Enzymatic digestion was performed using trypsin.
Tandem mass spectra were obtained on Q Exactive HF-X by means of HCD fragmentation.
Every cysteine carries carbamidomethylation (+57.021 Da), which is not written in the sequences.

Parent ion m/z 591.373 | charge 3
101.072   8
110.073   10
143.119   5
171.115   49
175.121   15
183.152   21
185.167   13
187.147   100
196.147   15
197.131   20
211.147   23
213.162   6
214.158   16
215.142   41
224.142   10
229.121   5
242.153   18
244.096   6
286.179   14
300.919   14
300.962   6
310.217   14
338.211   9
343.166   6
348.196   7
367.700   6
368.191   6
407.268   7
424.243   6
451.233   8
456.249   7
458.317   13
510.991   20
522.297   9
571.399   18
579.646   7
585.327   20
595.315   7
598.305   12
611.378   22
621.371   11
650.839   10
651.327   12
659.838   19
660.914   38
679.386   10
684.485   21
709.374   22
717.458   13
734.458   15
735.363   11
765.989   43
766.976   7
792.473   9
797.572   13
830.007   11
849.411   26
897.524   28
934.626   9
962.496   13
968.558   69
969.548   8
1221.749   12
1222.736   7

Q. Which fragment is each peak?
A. 110.073: immonium H, 143.119: a2, 171.115: b2, 175.121: y1, 214.158: a3, 224.142: b3-H2O, 242.153: b3, 310.217: int. PLV, 458.317: y4, 510.991: y14^3, 571.399: y5, 611.378: y11^2, 660.914: y12^2, 684.485: y6, 717.458: y13^2, 765.989: y14^2, 797.572: y7, 830.007: y16^2, 934.626: y8, 1221.749: y11

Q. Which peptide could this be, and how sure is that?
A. LGAPLVGTEHLLLGLLR (prob. 99%)
Likely co-fragmented peptide: TLAYLVDLFK (2+, m/z 591.85): 215.142: b2, 286.179: b3, 407.268: y3, 522.297: y4, 621.371: y5, 734.458: y6, 897.524: y7, 968.558: y8